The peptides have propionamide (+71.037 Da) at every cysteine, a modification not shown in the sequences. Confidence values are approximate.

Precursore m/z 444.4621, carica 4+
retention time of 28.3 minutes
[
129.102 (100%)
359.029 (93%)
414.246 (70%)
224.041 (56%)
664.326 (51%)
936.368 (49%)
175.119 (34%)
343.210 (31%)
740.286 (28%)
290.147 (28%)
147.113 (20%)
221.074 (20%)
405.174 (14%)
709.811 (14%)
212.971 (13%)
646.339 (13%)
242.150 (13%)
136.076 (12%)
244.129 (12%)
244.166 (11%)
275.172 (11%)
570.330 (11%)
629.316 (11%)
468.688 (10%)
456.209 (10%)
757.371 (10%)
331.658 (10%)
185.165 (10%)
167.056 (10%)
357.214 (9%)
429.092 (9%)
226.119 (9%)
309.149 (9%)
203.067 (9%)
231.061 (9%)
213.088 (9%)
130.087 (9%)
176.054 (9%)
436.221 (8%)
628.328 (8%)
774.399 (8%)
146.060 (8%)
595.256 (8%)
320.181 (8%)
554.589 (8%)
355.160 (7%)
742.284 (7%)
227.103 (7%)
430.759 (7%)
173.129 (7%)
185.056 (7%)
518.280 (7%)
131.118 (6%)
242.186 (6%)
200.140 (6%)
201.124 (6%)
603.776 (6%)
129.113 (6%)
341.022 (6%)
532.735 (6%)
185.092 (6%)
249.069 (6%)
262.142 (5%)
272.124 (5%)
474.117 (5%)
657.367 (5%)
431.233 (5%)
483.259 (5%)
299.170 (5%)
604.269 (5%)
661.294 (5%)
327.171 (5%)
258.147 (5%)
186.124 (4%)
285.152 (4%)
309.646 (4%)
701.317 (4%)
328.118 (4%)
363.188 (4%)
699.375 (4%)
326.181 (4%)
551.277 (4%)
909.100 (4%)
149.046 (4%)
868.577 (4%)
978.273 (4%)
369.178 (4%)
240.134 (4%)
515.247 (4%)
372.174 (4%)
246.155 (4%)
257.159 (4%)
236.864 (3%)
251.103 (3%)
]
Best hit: IKDPDAAKPEDW[Trp->Kynurenin]DDR 0.90
PTMs: oxidation to kynurenine on W12; Monoisotopic mass: 1773.8170 Da; Precursor error: +1.3 ppm; Share of listed intensity explained: 18%; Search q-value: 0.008
Fragment matches: 936.368: y7, 175.119: y1, 290.147: y2, 405.174: y3, 709.811: y12 2+, 468.688: y7 2+, 357.214: b3, 595.256: y4, 554.589: y14 3+, 242.186: b2, 603.776: y10 2+, 129.113: Imm-R, 532.735: y8 2+, 661.294: y11 2+, 285.152: b5 2+, 551.277: b5-H2O

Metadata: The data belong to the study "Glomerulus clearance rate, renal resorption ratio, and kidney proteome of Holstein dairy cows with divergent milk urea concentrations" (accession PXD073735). The sample originates from Bos taurus. Sample conditions: strain: German Holstein; material: kidney cortex and medulla; medium: total mixed ration, 15% crude protein. Digestion protease: trypsin. Acquisition instrument: Q Exactive HF.